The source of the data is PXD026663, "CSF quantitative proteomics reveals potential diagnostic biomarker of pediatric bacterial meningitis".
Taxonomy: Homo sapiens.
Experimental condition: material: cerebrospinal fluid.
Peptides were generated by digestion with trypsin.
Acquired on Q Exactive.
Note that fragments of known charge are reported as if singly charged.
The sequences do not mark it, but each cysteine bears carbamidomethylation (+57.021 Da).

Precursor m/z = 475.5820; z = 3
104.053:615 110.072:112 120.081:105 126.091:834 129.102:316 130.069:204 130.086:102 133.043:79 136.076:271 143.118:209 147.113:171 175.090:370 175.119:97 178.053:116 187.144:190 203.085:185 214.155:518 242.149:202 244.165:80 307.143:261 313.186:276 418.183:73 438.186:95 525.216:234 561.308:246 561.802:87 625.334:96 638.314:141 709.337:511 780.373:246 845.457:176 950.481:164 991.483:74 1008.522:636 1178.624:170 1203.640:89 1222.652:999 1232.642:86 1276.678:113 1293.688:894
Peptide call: MATLYSRTQTPR (almost certain, 99%)
PTMs: none
Elemental formula: C60H101N19O19S
Backbone bonds with an ion: 6 of 11
Protein's organism: Homo sapiens
Order not fixed by the main ion series: S6-P11
Peak annotations:
104.05,imm(M)
136.08,imm(Y)
175.09,a2
175.12,y1
203.09,b2
561.31,y9^2+
845.46,y7
1008.52,y8
1222.65,y10
1293.69,y11